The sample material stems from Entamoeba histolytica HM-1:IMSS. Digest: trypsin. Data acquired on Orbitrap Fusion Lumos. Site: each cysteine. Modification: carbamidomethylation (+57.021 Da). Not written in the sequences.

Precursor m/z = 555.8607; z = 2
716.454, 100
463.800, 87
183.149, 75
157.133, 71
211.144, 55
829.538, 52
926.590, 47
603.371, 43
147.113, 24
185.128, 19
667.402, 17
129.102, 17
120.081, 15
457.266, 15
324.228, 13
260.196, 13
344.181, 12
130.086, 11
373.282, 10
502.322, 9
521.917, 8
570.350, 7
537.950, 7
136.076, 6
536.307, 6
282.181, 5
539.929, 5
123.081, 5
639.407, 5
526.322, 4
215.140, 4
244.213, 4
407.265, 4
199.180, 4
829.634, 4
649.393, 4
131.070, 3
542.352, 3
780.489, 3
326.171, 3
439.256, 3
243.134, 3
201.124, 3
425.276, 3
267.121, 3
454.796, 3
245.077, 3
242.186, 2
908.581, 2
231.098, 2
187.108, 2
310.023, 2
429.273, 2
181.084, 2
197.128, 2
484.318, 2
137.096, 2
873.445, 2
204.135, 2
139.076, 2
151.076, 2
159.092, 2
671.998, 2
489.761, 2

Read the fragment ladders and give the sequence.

Precursor at m/z 555.8607 and 2+, hence neutral mass 1109.707 Da.

The y-ion series, read from the C-terminus, with a start of 19.018 (water plus a proton):
y1 147.113: +128.095 = K
y2 260.196: +113.083 = L/I
y3 373.282: +113.086 = L/I
y4 502.322: +129.040 = E
y5 603.371: +101.049 = T
y6 716.454: +113.083 = L/I
y7 829.538: +113.084 = L/I
y8 926.590: +97.052 = P
Difference between MH+ and the last y ion: 184.12 = a gap, perhaps A + L/I

From the N-terminus, the b series, with one proton (1.007) as its origin:
b2 185.128: +184.121 = a gap, perhaps A + L/I
b3 282.181: +97.053 = P

From these steps alone: [184.121 Da]PLLTELLK. Any L could be I.

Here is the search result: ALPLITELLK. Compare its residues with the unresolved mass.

AL weighs 184.121, for the gap of 184.121.
Peptide mass: 1109.706 Da (calculated).

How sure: 99%
Ions assigned:
129.10: y1-H2O
130.09: y1-NH3
147.11: y1
157.13: a2
183.15: int(LP-CO)
185.13: b2
197.13: int(IT-H2O)
211.14: int(LP)
215.14: int(IT)
231.10: int(TE)
242.19: y2-H2O
243.13: int(EL)
260.20: y2
282.18: b3
324.23: int(LPL)
326.17: int(ITE-H2O)
344.18: int(ITE)
373.28: y3
425.28: int(PLIT)
454.80: y8-H2O^2
457.27: int(LITE)
463.80: y8^2
502.32: y4
603.37: y5
667.40: int(PLITEL)
716.45: y6
829.54: y7
908.58: y8-H2O
926.59: y8